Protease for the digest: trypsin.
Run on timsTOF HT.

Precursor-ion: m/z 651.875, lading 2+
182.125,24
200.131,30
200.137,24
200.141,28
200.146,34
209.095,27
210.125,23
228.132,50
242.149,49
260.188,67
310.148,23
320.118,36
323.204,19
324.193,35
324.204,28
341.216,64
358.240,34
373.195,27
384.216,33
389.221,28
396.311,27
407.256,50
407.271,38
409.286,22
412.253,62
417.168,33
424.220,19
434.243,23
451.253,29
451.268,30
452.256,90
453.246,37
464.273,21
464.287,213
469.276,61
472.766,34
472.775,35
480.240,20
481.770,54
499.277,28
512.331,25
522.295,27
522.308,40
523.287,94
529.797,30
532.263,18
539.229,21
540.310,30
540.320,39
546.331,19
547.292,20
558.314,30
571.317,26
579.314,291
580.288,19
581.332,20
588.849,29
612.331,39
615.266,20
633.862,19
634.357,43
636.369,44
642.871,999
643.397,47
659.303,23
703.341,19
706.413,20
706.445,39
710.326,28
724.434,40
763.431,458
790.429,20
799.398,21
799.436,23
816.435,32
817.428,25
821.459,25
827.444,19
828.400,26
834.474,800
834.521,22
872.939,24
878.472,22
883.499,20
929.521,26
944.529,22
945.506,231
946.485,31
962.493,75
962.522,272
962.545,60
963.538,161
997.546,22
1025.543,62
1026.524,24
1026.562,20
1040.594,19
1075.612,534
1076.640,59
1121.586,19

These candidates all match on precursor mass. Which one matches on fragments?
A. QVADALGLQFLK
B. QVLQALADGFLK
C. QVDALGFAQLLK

(B)
The b and y ion matches total 3 for A, 13 for B and 2 for C.

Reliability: 0.99
Labelled peaks: {"a_2+": 200.141, "b_2-H2O+": 210.125, "b_2+": 228.132, "internal LQ": 242.149, "b_3-H2O+": 323.204, "b_3-NH3+": 324.193, "b_3+": 341.216, "y_3+": 407.271, "internal VLQA": 412.253, "b_4-H2O+": 451.268, "b_4-NH3+": 452.256, "y_4+": 464.287, "b_4+": 469.276, "y_9-H2O++": 472.766, "y_9++": 481.770, "b_5-H2O+": 522.308, "b_5-NH3+": 523.287, "y_10-NH3++": 529.797, "b_5+": 540.310, "y_5+": 579.314, "b_6-NH3+": 636.369, "prec-H2O++": 642.871, "b_7-H2O+": 706.413, "b_7+": 724.434, "y_7+": 763.431, "b_8-H2O+": 821.459, "y_8+": 834.474, "b_9-H2O+": 878.472, "y_9-H2O+": 944.529, "y_9-NH3+": 945.506, "y_9+": 962.522, "b_10-H2O+": 1025.543, "b_10-NH3+": 1026.524, "y_10+": 1075.612}